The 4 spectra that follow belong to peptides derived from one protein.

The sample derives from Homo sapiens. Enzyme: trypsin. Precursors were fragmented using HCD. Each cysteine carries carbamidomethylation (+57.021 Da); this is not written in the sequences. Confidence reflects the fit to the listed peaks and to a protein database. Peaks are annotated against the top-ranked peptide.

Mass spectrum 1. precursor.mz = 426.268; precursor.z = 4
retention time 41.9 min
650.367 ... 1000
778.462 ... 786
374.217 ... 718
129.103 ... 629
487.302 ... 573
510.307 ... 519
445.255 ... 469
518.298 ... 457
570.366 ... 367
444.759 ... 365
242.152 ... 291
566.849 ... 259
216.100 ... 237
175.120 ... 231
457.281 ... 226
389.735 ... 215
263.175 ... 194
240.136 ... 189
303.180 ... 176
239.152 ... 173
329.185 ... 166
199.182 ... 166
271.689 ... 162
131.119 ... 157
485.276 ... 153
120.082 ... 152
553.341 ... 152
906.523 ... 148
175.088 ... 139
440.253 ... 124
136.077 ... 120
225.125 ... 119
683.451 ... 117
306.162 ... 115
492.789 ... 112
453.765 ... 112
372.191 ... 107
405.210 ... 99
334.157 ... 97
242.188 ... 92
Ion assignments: 175.120 [y1]; 303.180 [y2]; 374.217 [y3]; 487.302 [y4]; 650.367 [y5]; 778.462 [y6]; 389.735 [y6++]; 906.523 [y7]; 453.765 [y7++]; 510.307 [y8++]; 566.849 [y9++]; 242.188 [b2]; 457.281 [b4]; 570.366 [b5]; 683.451 [b6]; 445.255 [y7-NH3++]; 440.253 [b4-NH3]; 553.341 [b5-NH3]; 216.100 [internal SQ]; 242.152 [internal QL]; 329.185 [internal SQL]; 136.077 [imm(Y)]
Sequences that fit:
1. LKSQLLLQKYIAQR: 99%

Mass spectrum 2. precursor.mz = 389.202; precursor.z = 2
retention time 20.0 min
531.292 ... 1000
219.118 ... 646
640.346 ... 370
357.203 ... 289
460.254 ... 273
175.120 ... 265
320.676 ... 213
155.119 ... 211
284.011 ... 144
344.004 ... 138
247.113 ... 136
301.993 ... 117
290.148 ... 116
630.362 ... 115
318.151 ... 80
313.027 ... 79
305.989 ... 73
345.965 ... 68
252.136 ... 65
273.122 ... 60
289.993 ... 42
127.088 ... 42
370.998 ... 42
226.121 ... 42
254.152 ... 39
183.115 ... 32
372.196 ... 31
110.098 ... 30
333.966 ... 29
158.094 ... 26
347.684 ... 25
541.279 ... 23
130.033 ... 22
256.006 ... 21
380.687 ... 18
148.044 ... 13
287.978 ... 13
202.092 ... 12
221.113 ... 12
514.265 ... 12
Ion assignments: 175.120 [y1]; 290.148 [y2]; 460.254 [y4]; 531.292 [y5]; 630.362 [y6]; 247.113 [b2]; 318.151 [b3]; 158.094 [y1-NH3]; 273.122 [y2-NH3]; 514.265 [y5-NH3]; 183.115 [b2-CH4SO]; 254.152 [b3-CH4SO]; 219.118 [a2]; 357.203 [precursor-CH4SO++]; 380.687 [precursor-NH3++]
Sequences that fit:
1. M(ox)VAAVDR: 99%

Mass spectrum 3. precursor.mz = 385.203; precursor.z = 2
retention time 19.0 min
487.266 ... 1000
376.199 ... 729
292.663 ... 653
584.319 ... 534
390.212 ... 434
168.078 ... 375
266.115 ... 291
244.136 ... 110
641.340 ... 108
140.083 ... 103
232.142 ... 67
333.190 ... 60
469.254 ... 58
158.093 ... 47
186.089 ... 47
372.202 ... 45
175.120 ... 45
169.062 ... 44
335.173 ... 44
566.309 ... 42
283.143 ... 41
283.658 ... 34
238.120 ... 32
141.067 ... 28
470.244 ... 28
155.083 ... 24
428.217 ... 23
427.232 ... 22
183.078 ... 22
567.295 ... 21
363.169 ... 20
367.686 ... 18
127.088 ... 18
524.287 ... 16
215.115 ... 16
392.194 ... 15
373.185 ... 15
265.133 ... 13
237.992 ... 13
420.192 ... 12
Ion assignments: 175.120 [y1]; 232.142 [y2]; 333.190 [y3]; 390.212 [y4]; 487.266 [y5]; 244.136 [y5++]; 584.319 [y6]; 292.663 [y6++]; 641.340 [y7]; 186.089 [b2]; 283.143 [b3]; 215.115 [y2-NH3]; 372.202 [y4-H2O]; 373.185 [y4-NH3]; 469.254 [y5-H2O]; 566.309 [y6-H2O]; 567.295 [y6-NH3]; 283.658 [y6-H2O++]; 168.078 [b2-H2O]; 169.062 [b2-NH3]; 265.133 [b3-H2O]; 266.115 [b3-NH3]; 363.169 [b4-NH3]; 420.192 [b5-NH3]; 158.093 [a2]; 376.199 [precursor-H2O++]; 127.088 [internal GP-CO]; 155.083 [internal GP]
Sequences that fit:
1. QGPPGTGR: 99%

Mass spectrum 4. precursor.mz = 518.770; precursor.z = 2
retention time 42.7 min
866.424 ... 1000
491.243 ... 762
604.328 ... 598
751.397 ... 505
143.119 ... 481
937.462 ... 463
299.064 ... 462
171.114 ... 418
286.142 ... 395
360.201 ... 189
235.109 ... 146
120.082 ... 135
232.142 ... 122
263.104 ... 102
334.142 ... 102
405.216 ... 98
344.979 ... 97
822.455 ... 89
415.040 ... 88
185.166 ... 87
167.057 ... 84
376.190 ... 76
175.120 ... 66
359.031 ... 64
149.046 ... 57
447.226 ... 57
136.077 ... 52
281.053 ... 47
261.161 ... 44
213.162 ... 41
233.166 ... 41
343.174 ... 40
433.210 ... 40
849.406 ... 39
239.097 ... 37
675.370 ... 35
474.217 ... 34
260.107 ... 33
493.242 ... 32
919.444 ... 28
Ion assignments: 175.120 [y1]; 232.142 [y2]; 360.201 [y3]; 491.243 [y4]; 604.328 [y5]; 751.397 [y6]; 866.424 [y7]; 937.462 [y8]; 171.114 [b2]; 286.142 [b3]; 433.210 [b4]; 343.174 [y3-NH3]; 474.217 [y4-NH3]; 849.406 [y7-NH3]; 919.444 [y8-H2O]; 143.119 [a2]; 405.216 [a4]; 233.166 [internal FL-CO]; 235.109 [internal DF-CO]; 260.107 [internal MQ]; 261.161 [internal FL]; 263.104 [internal DF]; 334.142 [internal ADF]; 376.190 [internal DFL]; 447.226 [internal ADFL]; 120.082 [imm(F)]
Sequences that fit:
1. VADFLMQGR: 99%

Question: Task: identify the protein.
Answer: Myosin light chain kinase 3 (MYLK3, Q32MK0).

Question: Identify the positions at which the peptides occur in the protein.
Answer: MVAAVDR (117-123), VADFLMQGR (137-145), QGPPGTGR (373-380), LKSQLLLQKYIAQR (784-797).

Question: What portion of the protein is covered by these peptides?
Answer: Coverage: 38 of 819 residues, 5%.